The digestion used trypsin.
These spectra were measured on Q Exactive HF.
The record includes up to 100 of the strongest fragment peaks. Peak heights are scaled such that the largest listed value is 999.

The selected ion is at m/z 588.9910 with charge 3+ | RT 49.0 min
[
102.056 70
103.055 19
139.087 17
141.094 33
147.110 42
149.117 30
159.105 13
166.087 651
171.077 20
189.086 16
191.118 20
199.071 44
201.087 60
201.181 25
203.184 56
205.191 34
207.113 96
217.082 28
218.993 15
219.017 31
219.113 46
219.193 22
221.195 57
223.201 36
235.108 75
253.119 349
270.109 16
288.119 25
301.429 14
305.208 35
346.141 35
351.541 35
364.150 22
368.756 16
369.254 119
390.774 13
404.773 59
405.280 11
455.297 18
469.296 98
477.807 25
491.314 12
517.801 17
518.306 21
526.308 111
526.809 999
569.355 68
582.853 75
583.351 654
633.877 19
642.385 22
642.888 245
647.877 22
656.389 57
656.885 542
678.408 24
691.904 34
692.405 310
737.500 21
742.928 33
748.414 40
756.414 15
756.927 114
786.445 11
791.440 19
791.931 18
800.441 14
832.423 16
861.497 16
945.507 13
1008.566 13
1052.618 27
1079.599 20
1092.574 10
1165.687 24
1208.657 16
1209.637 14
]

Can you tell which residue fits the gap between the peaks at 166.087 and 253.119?
The distance between the peaks is 87.032, which fits the residue mass of serine (S), 87.032.

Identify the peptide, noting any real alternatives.
(+304.21)-K(+304.21)AEDLFAESF
Reliability: 0.99
Lower-ranked matches: none in contention

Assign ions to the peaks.
102.056 is imm(E) | 166.087 is y1 | 189.086 is ES-CO internal | 191.118 is FA-CO internal | 199.071 is ES-H2O internal | 201.087 is AE internal | 217.082 is ES internal | 219.113 is FA internal | 235.108 is y2-H2O | 253.119 is y2 | 288.119 is AES internal | 305.208 is cleaved tag | 364.150 is y3-H2O | 369.254 is b1 2+ | 404.773 is b2 2+ | 469.296 is b3 2+ | 517.801 is b4-H2O 2+ | 518.306 is b4-NH3 2+ | 526.809 is b4 2+ | 583.351 is b5 2+ | 647.877 is b6-H2O 2+ | 656.885 is b6 2+ | 692.405 is b7 2+ | 737.500 is b1 | 748.414 is b8-NH3 2+ | 756.927 is b8 2+ | 791.440 is b9-H2O 2+ | 791.931 is b9-NH3 2+ | 800.441 is b9 2+ | 1052.618 is b4 | 1165.687 is b5

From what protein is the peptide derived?
Lipocalin/cytosolic fatty-acid binding domain-containing protein (C7M84_008704, A0A3R7QN91), residues 86 to 95.

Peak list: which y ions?
y1 and y2.